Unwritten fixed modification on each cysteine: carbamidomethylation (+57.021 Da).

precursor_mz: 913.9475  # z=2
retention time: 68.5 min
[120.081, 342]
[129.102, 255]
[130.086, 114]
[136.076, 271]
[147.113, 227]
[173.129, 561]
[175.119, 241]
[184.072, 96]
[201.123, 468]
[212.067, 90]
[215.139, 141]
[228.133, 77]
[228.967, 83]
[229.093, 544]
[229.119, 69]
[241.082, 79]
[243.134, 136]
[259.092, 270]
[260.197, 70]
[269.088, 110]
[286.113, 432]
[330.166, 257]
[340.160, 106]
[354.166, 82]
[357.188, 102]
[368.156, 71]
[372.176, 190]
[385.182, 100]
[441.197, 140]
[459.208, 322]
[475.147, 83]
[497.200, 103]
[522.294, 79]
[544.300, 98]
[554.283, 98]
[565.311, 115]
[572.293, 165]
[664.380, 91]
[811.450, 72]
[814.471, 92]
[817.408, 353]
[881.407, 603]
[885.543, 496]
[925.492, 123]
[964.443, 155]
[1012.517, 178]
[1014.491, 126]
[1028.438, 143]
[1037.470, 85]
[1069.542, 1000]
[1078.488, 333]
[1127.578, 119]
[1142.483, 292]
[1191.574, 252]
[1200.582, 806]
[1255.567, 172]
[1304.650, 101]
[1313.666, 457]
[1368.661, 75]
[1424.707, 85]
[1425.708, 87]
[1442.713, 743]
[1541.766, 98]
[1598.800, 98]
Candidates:
#1 NNGVELMGSNFVNYLR (confidence 99%)
Modifications: none; Monoisotopic mass: 1825.8781 Da; Mass error: +1.3 ppm; Explained intensity: 48%; Bond coverage: 12 of 15; Order not fixed by the main ion series: N13-L15
Marked peaks: 1069.54 (y9); 1200.58 (y10); 1442.71 (y12); 229.09 (b2); 1313.67 (y11); 286.11 (b3); 120.08 (imm. F); 136.08 (imm. Y); 175.12 (y1); 1012.52 (y8); 215.14 (int EL-CO); 243.13 (int EL); 925.49 (y7); 565.31 (y4); 269.09 (b3-NH3); 497.20 (b5-NH3); 357.19 (a4); 385.18 (b4); 1541.77 (y13); 1598.80 (y14); 664.38 (y5); 212.07 (b2-NH3); 1425.71 (y12-H2O M+1); 1424.71 (y12-H2O); 811.45 (y6); 368.16 (b4-NH3); 229.12 (int VE)
Another precursor seems to contribute: SLEELLNM[+15.9949]PM[+15.9949]DDFIK (2+), giving 147.11 (y1); 201.12 (b2); 260.20 (y2); 330.17 (b3); 459.21 (b4); 522.29 (y4); 572.29 (b5); 881.41 (y7); 1028.44 (y8); 1142.48 (y9); 1255.57 (y10); 1368.66 (y11)

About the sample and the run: Experimental condition: organism: Metallosphaera javensis and Candidatus Micrarchaeota ARM-1; material: whole cells; treatment: co-culture with symbiont ARM-1. Proteolysis: trypsin. Instrument used: Orbitrap Exploris 480. Fragmentation used: HCD.